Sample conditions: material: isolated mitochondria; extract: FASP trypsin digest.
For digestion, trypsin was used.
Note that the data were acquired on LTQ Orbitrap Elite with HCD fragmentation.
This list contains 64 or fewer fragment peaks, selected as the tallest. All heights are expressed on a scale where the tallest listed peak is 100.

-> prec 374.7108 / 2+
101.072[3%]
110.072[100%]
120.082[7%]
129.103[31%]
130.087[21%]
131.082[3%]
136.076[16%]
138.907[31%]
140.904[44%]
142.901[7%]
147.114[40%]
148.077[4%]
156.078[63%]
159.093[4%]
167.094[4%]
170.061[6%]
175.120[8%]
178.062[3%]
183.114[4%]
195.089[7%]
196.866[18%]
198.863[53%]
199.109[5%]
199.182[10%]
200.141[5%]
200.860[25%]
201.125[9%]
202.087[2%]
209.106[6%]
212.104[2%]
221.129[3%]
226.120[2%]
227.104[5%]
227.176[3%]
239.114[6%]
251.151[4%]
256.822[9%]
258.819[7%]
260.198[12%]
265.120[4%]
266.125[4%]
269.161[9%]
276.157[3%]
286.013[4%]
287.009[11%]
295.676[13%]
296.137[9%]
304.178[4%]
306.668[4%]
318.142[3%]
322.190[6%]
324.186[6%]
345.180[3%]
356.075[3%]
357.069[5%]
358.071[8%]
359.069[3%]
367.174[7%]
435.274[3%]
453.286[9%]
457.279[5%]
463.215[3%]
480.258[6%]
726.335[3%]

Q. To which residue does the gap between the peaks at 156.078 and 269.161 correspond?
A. Between the peaks lies a gap of 113.083, matching leucine or isoleucine (L/I), for which the residue mass is 113.084.

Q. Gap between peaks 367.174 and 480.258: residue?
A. The step is 113.084; leucine or isoleucine (L/I) has residue mass 113.084 and matches it.

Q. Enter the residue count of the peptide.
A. 7 residues.

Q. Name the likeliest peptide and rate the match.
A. {"TGHALLH": 0.98}

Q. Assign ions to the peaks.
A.
imm(H): 110.07
a(2): 131.08
y(1): 156.08
y(2)-H2O: 251.15
int GHA: 266.13
y(2): 269.16
y(5)^2+: 295.68
b(3): 296.14
int HAL: 322.19
y(6)^2+: 324.19
b(4): 367.17
y(4)-H2O: 435.27
y(4): 453.29
b(5): 480.26

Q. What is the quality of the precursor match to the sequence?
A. Calculated m/z 374.7087 implies an error of +5.7 ppm.

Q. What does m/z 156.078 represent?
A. m/z 156.078 corresponds to y(1), i.e. the last residue (H), charge 1+.

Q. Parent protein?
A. Succinate dehydrogenase [ubiquinone] flavoprotein subunit, mitochondrial (SDH12, Q5A1E8), residues 189 to 195; it is shared, with other genes numbering 1.

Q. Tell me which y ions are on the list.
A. y1, y2, y4, y5 and y6.